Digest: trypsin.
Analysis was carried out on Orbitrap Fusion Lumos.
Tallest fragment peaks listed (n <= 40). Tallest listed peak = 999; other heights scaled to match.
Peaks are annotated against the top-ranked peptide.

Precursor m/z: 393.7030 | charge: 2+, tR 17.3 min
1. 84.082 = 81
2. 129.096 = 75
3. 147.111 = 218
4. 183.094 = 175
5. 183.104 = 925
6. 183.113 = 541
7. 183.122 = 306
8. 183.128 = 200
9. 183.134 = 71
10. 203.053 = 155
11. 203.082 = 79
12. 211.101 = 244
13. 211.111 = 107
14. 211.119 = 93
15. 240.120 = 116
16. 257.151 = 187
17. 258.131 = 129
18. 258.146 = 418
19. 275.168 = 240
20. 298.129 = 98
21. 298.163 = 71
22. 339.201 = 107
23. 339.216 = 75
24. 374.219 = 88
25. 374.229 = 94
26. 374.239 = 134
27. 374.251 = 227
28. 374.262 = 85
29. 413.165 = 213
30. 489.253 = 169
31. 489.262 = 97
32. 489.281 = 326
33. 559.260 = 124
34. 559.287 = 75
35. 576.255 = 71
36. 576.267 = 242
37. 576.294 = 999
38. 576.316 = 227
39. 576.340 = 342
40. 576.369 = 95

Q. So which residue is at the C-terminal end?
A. K, lysine.

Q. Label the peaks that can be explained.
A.
* 147.111 = y1
* 275.168 = y2
* 374.239 = y3
* 489.262 = y4
* 576.294 = y5
* 211.111 = b2
* 298.129 = b3
* 413.165 = b4
* 258.146 = y2-NH3
* 559.260 = y5-NH3
* 183.113 = a2
* 84.082 = K-NH3 immonium

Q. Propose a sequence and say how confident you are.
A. (pyro)-QVSDVQK [99%]

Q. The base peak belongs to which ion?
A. The peak at m/z 576.294 is assigned to y5, which represents the last 5 residues (SDVQK), charge 1+.